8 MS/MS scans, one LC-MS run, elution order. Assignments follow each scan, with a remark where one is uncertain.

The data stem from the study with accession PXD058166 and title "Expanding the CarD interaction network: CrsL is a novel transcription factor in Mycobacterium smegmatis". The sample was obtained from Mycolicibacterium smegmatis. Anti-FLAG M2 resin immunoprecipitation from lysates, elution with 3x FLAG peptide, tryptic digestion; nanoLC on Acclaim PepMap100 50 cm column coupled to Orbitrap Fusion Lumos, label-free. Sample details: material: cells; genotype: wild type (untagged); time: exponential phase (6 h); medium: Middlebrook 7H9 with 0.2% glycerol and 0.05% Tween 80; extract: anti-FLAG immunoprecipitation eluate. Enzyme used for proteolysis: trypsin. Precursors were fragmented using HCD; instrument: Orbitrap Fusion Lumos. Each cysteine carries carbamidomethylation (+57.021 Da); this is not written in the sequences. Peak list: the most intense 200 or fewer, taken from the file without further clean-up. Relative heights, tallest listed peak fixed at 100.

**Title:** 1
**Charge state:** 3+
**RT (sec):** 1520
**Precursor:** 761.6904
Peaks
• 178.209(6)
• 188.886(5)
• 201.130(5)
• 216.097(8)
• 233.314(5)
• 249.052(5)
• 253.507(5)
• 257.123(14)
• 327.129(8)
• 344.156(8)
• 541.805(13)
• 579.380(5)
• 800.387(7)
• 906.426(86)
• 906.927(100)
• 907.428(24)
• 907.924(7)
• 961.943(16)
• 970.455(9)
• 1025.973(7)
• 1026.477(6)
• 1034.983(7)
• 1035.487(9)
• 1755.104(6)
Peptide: SQQQPDDESADALRQAAPEAR [good, 90%]
Modified residues: none
Molecular formula: C91H147N31O38
Mass error: -1.3 ppm
Bond coverage: 4 of 20
Source protein: Glycerol-3-phosphate dehydrogenase (MSMEG_1736, A0QT70)
Labelled peaks:
y10 2+	541.81
y15 2+	800.39
y18 2+	970.46
b2	216.10
b3	344.16
y18-NH3 2+	961.94
y19-NH3 2+	1025.97
b3-NH3	327.13
internal QQ	257.12
y19-NH3 2+ M+1	1026.48

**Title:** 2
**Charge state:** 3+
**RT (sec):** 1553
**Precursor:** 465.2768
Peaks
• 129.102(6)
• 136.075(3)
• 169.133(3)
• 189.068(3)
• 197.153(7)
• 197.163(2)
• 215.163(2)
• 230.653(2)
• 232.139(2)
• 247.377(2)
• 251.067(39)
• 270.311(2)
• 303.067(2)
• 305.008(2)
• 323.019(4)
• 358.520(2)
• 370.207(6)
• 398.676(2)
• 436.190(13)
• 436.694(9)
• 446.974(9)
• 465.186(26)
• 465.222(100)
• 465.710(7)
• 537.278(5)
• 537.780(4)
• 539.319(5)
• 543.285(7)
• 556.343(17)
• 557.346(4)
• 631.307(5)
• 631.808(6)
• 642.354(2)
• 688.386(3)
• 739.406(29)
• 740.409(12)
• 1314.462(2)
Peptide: KTVNIVPVARPEA [good, 90%]
Modified residues: none
Molecular formula: C62H108N18O18
Mass error: -0.2 ppm
Bond coverage: 4 of 12
Source protein: Large ribosomal subunit protein bL27 (rpmA, A0R150)
Labelled peaks:
y5	543.29
y6	642.35
y7	739.41
y7 2+	370.21
b5	556.34
b5-NH3	539.32
b5 M+1	557.35
y7 M+1	740.41

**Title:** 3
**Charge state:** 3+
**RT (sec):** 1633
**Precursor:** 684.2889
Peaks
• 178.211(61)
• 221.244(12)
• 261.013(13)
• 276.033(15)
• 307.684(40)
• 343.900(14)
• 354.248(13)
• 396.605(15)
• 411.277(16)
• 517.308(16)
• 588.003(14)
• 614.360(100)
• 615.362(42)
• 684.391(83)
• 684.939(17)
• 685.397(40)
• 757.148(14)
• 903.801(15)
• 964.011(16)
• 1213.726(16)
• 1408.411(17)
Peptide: EEMSGAADESDDEAPAGTIR [tentative, 60%]
Labelled peaks:
y5	517.31
y6	614.36
y6 2+	307.68
y6 M+1	615.36

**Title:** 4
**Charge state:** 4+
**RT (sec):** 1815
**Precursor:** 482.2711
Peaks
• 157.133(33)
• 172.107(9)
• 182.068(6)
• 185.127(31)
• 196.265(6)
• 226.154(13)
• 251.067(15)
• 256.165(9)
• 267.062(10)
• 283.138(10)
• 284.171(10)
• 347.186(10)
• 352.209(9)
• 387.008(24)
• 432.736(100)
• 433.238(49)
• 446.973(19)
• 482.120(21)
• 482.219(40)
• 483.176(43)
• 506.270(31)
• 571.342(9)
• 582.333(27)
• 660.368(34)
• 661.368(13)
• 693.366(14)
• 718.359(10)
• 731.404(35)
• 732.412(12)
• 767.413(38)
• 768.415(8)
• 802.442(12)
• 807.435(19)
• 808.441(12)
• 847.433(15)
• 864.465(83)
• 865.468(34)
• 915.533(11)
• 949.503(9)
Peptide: LAAPKTVYAFPGQGIQHK [good, 90%]
Modified residues: none
Molecular formula: C90H140N24O23
Mass error: +1.5 ppm
Bond coverage: 7 of 17
Source protein: Fatty acid synthase (MSMEI_4637, I7GCU8)
Labelled peaks:
y2	284.17
y5	582.33
y7	767.41
y8	864.47
y8 2+	432.74
y9 2+	506.27
b2	185.13
b3	256.17
b9	915.53
y6-NH3	693.37
y6-NH3 2+	347.19
y8-NH3	847.43
a2	157.13
internal PK	226.15
internal PGQ	283.14
internal PKTVYA	660.37
y8 2+ M+1	433.24
internal PKTVYA M+1	661.37
y7 M+1	768.42
y8 M+1	865.47

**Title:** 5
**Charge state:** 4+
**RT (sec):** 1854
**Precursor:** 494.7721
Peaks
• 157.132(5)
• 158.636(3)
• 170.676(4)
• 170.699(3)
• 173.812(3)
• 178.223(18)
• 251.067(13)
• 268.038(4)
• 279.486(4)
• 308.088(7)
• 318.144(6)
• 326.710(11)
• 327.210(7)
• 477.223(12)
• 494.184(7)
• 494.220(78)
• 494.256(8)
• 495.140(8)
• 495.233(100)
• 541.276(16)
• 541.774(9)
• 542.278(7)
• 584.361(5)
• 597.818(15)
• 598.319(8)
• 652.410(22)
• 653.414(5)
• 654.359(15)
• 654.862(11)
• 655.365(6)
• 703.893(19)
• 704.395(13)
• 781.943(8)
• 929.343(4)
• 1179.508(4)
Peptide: LADNGVVLIASSHDVGRPR [good, 90%]
Modified residues: none
Molecular formula: C84H142N28O27
Mass error: -0.3 ppm
Bond coverage: 7 of 18
Labelled peaks:
y5	584.36
y7 3+	279.49
y10 2+	541.28
y11 2+	597.82
y12 2+	654.36
y13 2+	703.89
y15 2+	781.94
a2	157.13
y10 2+ M+1	541.77
y10 2+ M+2	542.28
y11 2+ M+1	598.32
y12 2+ M+1	654.86
y12 2+ M+2	655.37
y13 2+ M+1	704.40

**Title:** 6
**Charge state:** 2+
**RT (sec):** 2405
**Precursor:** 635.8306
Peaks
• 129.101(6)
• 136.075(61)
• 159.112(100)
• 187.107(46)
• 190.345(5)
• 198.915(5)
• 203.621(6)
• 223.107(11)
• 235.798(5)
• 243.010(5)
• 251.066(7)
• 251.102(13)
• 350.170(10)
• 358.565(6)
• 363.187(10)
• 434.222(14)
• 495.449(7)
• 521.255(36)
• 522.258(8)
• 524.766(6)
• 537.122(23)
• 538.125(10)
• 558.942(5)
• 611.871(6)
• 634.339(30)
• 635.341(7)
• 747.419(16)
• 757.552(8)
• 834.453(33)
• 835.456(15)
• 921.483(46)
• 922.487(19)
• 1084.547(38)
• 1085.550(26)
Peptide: SVYSSLISASEK [firm, 99%]
Modified residues: none
Molecular formula: C55H91N13O21
Mass error: +1.1 ppm
Bond coverage: 7 of 11
Labelled peaks:
y3	363.19
y4	434.22
y5	521.26
y7	747.42
y8	834.45
y9	921.48
y10	1084.55
b2	187.11
b3	350.17
y1-H2O	129.10
a2	159.11
internal YS-CO	223.11
internal YS	251.10
immonium Y	136.08
y5 M+1	522.26
y8 M+1	835.46
y9 M+1	922.49
y10 M+1	1085.55

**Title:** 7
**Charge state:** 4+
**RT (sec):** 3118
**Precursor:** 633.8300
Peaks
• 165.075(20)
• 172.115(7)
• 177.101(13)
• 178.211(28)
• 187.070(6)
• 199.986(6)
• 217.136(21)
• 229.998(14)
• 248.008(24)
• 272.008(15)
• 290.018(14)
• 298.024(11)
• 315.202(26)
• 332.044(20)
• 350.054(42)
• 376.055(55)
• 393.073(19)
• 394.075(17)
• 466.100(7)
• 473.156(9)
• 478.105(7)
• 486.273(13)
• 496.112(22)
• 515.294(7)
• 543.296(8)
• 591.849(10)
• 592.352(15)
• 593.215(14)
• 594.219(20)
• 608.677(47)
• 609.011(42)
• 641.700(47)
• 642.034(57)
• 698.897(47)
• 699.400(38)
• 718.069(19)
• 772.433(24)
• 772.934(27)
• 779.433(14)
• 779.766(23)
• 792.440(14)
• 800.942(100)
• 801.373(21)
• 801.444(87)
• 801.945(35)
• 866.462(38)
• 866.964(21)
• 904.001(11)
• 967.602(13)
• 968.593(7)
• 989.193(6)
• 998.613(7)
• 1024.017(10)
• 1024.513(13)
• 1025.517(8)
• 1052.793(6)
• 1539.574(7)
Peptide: MLAGLGEEMGFDVNTPWKKLPAK [good, 90%]
Modified residues: none
Molecular formula: C115H182N28O32S2
Mass error: -0.3 ppm
Bond coverage: 9 of 22
Source protein: UvrABC system protein A (uvrA, A0QYW4)
Labelled peaks:
y3	315.20
y8	967.60
y10 2+	591.85
y12 2+	698.90
y13 2+	772.43
y13 3+	515.29
y14 2+	800.94
y15 2+	866.46
y18 2+	1024.02
b5	486.27
b6	543.30
b8	801.37
a2	217.14
y12 2+ M+1	699.40
y13 2+ M+1	772.93
y14 2+ M+1	801.44
y14 2+ M+2	801.95
y15 2+ M+1	866.96
y18 2+ M+1	1024.51

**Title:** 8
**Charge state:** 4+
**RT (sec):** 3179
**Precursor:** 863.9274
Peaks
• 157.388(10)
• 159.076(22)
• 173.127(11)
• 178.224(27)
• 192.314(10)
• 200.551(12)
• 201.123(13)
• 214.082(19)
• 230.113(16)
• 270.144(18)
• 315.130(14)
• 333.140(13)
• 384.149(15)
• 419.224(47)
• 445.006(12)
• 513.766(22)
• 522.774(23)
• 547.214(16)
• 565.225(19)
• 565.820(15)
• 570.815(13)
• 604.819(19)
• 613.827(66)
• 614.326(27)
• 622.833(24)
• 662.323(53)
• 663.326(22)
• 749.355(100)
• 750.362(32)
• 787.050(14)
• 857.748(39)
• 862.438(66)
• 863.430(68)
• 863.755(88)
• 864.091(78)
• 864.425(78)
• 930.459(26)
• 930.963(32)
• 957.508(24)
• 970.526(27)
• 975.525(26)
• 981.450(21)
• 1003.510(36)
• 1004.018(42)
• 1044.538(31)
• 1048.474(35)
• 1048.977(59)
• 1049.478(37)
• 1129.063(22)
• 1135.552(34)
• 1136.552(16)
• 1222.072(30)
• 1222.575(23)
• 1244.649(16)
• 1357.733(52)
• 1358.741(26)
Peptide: SAASLNSRVASISLPTSCASAGTQCLISGWGNTK [good, 90%]
Modified residues: only the fixed ones
Molecular formula: C143H238N44O51S2
Mass error: -0.6 ppm
Bond coverage: 11 of 33
Source protein: Serine protease 1 (PRSS1, P00760)
Labelled peaks:
y4	419.22
y6	662.32
y7	749.36
y9	975.53
y10	1135.55
y20 2+	1048.47
b2	159.08
b3	230.11
b10	957.51
b11	1044.54
b11 2+	522.77
b13	1244.65
b13 2+	622.83
b14	1357.73
b11-H2O 2+	513.77
b13-H2O 2+	613.83
internal SL-CO	173.13
internal SL	201.12
b13-H2O 2+ M+1	614.33
y6 M+1	663.33
y7 M+1	750.36
y20 2+ M+1	1048.98
y20 2+ M+2	1049.48
y10 M+1	1136.55
b14 M+1	1358.74